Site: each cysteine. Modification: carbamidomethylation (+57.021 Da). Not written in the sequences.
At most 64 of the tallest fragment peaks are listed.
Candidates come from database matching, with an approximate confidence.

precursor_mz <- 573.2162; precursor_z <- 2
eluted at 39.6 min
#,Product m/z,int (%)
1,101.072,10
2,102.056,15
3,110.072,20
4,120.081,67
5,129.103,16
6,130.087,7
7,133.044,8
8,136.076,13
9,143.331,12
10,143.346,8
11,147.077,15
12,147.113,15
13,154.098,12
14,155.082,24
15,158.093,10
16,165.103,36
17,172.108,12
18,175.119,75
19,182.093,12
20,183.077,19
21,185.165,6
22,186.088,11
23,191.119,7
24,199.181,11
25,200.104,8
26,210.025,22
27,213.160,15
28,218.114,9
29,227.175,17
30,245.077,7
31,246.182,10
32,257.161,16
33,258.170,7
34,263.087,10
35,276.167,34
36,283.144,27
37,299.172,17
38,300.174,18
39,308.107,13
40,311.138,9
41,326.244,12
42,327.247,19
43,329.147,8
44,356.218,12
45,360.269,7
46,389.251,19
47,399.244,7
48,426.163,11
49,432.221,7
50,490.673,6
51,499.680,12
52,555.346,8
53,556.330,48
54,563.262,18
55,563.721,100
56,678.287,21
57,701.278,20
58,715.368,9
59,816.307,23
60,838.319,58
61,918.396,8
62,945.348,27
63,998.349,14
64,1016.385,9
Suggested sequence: FCCDMQER
ID confidence: 0.99
Modifications: only the fixed ones
Calculated mass: 1144.4100 Da
Precursor mass error: +6.9 ppm
Species: Homo sapiens
Specificity: one end was not made by the enzyme
Explained peaks:
101.072: imm(Q)
102.056: imm(E)
120.081: imm(F)
133.044: imm(C(cam))
158.093: y1-17
175.119: y1
308.107: b2
432.221: y3
490.673: y7-18^2
499.680: y7^2
563.262: y4
678.287: y5
838.319: y6
998.349: y7

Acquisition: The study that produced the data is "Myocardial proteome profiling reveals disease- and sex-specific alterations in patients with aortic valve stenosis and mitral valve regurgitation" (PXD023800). The sample material stems from Homo sapiens. Experimental condition: run type: pooled QC; method: Q Exactive HF-X, label-free data-dependent acquisition, unfractionated. Digestion: trypsin. Peptide fragmentation: HCD.